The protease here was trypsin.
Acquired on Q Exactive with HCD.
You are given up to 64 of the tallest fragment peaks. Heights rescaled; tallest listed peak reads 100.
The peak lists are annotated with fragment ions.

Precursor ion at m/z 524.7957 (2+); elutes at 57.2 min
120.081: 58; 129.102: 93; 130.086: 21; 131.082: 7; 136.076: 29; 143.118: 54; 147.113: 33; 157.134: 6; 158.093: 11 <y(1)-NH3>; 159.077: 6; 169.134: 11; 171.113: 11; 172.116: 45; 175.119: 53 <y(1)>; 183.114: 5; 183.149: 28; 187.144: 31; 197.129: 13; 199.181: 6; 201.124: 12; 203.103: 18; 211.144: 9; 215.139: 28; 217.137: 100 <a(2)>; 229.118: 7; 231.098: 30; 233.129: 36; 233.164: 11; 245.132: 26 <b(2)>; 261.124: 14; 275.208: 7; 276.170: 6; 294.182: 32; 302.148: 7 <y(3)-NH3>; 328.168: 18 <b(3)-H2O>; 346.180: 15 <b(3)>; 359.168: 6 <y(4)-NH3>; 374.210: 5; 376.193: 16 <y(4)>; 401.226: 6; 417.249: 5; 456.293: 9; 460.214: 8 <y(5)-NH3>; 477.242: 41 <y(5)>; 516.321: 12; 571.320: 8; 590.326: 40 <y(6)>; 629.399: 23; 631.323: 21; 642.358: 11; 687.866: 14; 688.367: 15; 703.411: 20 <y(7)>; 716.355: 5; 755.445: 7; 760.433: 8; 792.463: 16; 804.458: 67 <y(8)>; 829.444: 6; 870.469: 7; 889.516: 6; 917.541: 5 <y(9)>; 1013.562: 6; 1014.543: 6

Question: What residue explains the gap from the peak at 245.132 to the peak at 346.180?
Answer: The gap is 101.048, which matches threonine (T), residue mass 101.048.

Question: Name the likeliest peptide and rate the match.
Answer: MITLITGGSR, almost certain

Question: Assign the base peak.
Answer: m/z 217.137, ion a(2), the first 2 residues (MI), charge 1+, minus CO.